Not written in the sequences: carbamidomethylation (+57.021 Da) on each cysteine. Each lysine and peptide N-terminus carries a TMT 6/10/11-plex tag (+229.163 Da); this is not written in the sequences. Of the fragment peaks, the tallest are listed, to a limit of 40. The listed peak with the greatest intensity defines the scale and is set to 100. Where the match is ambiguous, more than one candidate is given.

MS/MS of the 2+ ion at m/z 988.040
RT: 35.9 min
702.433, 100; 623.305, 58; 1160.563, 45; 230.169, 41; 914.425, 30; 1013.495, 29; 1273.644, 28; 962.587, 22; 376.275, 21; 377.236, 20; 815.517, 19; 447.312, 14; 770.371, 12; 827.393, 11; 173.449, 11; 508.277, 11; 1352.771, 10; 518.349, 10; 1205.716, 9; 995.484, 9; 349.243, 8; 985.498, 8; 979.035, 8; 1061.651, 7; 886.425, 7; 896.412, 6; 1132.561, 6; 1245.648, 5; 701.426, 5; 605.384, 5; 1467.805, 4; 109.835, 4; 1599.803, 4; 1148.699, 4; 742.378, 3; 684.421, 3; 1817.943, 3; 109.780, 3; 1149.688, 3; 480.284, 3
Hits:
#1 FMDFGSVFLPSAAK 99%
Chemical formula: C88[13C]8H145N17[15N]2O23S
Bonds covered: 13 of 13
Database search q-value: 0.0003
Order not shown by the fragments: none
Fragment assignments:
702.433, 100 <y5>; 623.305, 58 <b3>; 1160.563, 45 <b8>; 230.169, 41 <whole tag>; 914.425, 30 <b6>; 1013.495, 29 <b7>; 1273.644, 28 <b9>; 962.587, 22 <y7>; 376.275, 21 <y1>; 377.236, 20 <b1>; 815.517, 19 <y6>; 447.312, 14 <y2>; 770.371, 12 <b4>; 827.393, 11 <b5>; 173.449, 11 <?>; 508.277, 11 <b2>; 1352.771, 10 <y11>; 518.349, 10 <y3>; 1205.716, 9 <y10>; 995.484, 9 <b7-H2O>; 349.243, 8 <a1>; 985.498, 8 <a7>; 979.035, 8 <p-H2O(2+)>; 1061.651, 7 <y8>; 886.425, 7 <a6>; 896.412, 6 <b6-H2O>; 1132.561, 6 <a8>; 1245.648, 5 <a9>; 701.426, 5 <?>; 605.384, 5 <y4>; 1467.805, 4 <y12>; 109.835, 4 <?>; 1599.803, 4 <b13>; 1148.699, 4 <?>; 742.378, 3 <a4>; 684.421, 3 <y5-H2O>; 1817.943, 3 <?>; 109.780, 3 <?>; 1149.688, 3 <?>; 480.284, 3 <a2>

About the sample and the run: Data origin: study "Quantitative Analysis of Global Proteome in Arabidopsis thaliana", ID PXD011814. Species sampled: Arabidopsis thaliana. The proteins had been digested by trypsin. Instrument: Q Exactive; fragmentation: HCD.